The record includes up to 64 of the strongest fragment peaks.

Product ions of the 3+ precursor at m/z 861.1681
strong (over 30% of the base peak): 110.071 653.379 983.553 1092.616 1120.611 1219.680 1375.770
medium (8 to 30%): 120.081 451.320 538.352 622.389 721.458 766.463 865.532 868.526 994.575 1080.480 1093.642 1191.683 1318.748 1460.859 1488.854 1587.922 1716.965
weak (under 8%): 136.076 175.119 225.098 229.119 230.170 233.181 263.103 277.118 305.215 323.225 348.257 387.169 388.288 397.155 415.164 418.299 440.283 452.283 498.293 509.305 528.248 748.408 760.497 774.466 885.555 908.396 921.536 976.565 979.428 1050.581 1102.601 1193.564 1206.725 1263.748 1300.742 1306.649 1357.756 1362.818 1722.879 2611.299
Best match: (tmtpro)-FGLVFDHVVGIVEVIN(deam)SK(tmtpro)
Estimated probability: 99%
Modifications: a TMTpro tag on the N-terminus, deamidation on N16 and a TMTpro tag on K18 | Chemical formula: C109[13C]14H195N23[15N]4O32 | Precursor mass error: +0.5 ppm | From protein: Adenylyl cyclase-associated protein 2 (Cap2, P52481)
Interpreted peaks:
b7 1120.611
b6 983.553
b10 1375.770
immonium H 110.071
b8 1219.680
y3 653.379
a7 1092.616
y2 538.352
b9 1318.748
y4 766.463
b4 721.458
immonium F 120.081
y1 451.320
b11 1488.854
b3 622.389
b13 1716.965
y6 994.575
a8 1191.683
y7 1093.642
y5 865.532
b5 868.526
a11 1460.859
b12 1587.922
y9 1263.748
intact tag 305.215
y10 1362.818
b1 452.283
y6-H2O 976.565
b9-H2O 1300.742
FD internal 263.103
VE internal 229.119
b2 509.305
b7-H2O 1102.601
y8 1206.725
b10-H2O 1357.756

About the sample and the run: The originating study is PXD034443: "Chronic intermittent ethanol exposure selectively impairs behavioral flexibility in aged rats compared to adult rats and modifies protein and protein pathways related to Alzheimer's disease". The sample derives from Rattus norvegicus. Sample conditions: material: hippocampus; time: young adult (8 weeks old at start); tmt mix: ethanol gavage and water gavage rats; fraction: 14. The proteins were cleaved with trypsin. Instrument: Q Exactive HF.